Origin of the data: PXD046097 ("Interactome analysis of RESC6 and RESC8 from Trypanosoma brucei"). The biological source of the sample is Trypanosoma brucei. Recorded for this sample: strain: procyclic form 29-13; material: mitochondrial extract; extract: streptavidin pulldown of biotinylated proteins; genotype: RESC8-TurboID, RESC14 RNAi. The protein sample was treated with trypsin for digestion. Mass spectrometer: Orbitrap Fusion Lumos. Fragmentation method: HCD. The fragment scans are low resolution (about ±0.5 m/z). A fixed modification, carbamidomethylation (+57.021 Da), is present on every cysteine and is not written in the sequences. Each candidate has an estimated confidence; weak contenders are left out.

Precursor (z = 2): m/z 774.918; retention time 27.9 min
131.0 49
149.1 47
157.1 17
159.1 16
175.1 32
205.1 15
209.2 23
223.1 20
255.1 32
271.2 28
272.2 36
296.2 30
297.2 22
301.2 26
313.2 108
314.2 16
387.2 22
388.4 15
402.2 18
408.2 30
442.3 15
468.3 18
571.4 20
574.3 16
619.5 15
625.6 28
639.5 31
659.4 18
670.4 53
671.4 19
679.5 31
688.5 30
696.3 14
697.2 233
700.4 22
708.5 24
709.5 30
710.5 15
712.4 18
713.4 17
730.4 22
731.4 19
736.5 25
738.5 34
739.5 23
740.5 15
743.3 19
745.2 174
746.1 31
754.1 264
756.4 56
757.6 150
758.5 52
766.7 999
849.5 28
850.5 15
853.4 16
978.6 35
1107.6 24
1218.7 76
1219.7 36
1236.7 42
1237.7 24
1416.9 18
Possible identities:
- RREEEGLPGGPVPR [0.99]
Modifications: none; Calculated monoisotopic mass: 1547.8168 Da; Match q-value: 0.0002; Measured neutral mass: 1547.821 Da
Interpreted peaks:
175.1 y1
272.2 y2
679.5 y7
849.5 y9
978.6 y10
1107.6 y11
1236.7 y12
697.2 y13(2+)
313.2 b2
442.3 b3
571.4 b4
700.4 b5
757.6 b6
255.1 y2-NH3
1218.7 y12-H2O
296.2 b2-NH3
758.5 b6+i
850.5 y9+i
1237.7 y12+i